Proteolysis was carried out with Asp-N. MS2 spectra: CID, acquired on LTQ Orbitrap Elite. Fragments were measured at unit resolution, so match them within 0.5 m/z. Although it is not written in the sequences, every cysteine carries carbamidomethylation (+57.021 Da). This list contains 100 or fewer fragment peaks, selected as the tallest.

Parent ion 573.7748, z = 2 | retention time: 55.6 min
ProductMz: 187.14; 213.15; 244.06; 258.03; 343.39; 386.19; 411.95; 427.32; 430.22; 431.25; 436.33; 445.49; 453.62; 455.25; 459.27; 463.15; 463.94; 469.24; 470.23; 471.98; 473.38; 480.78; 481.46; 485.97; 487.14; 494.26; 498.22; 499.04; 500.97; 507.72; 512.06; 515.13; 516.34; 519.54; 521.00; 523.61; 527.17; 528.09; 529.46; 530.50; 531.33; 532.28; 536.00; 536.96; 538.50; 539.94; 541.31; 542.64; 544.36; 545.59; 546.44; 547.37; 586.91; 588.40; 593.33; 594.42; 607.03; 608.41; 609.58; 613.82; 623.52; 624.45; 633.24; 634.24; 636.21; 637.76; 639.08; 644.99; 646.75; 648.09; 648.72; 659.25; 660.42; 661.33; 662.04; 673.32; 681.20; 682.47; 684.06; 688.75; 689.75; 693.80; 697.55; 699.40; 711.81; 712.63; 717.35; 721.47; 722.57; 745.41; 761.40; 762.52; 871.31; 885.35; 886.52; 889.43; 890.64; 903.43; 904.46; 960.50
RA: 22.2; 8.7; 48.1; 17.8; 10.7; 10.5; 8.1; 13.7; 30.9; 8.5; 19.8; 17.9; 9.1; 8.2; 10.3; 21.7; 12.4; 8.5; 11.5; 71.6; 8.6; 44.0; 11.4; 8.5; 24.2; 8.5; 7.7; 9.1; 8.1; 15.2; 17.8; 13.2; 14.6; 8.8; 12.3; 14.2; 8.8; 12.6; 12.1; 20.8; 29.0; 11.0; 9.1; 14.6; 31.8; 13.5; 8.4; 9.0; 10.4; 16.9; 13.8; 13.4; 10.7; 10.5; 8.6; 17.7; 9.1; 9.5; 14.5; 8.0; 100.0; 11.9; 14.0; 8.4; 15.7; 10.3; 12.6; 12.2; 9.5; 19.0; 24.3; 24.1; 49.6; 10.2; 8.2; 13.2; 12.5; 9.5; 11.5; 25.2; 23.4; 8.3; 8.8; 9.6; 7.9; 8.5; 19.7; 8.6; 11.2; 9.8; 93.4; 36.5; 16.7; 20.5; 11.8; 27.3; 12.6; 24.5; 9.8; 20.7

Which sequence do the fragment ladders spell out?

For precursor m/z 573.7748 and charge 2+: neutral mass 1145.535 Da.

y ladder (C-terminus first), start = water + proton (19.018):
y2 244.06: +225.04 = a gap, perhaps K/Q + P
y3 430.22: +186.16 = W
y4 531.33: +101.11 = T
y5 660.42: +129.09 = E
y6 761.40: +100.98 = T
y7 889.43: +128.03 = K/Q
y8 960.50: +71.07 = A
Intact peptide (MH+) less the final y ion: 186.04 = a gap, perhaps W, or A + D, or E + G, or S + V

Reading from the N-terminal end, the b series starts at a proton (1.007):
b(n) 187.14: +186.13 = a gap, perhaps W, or A + D, or E + G, or S + V
b(n) 258.03: +70.89 = A
b(n) 386.19: +128.16 = K/Q
b(n) 487.14: +100.95 = T
b(n) 717.35: +230.21 = a gap, perhaps D + D, or E + T, or M + V
b(n) 903.43: +186.08 = W
From the last b ion to the whole peptide (MH+ - H2O): 225.10 = a gap, perhaps K/Q + P

So far the sequence reads {186.13}A(K/Q)TETW{225.04}, with masses in place of the unread parts.

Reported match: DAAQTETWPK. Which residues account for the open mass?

DA accounts for the 186.13 gap (calc. 186.064).
PK accounts for the 225.04 gap (calc. 225.148).
Total: 1145.535 Da calculated, 1145.535 Da from the precursor.

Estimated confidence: 99%
Matched peaks: 187.14 = b2; 244.06 = y2; 258.03 = b3; 386.19 = b4; 430.22 = y3; 431.25 = y3 13C; 469.24 = b5-H2O; 470.23 = b5-NH3; 480.78 = y8²⁺; 487.14 = b5; 531.33 = y4; 532.28 = y4 13C; 660.42 = y5; 661.33 = y5 13C; 717.35 = b7; 761.40 = y6; 762.52 = y6 13C; 885.35 = b8-H2O; 886.52 = b8-H2O 13C; 889.43 = y7; 903.43 = b8; 904.46 = b8 13C; 960.50 = y8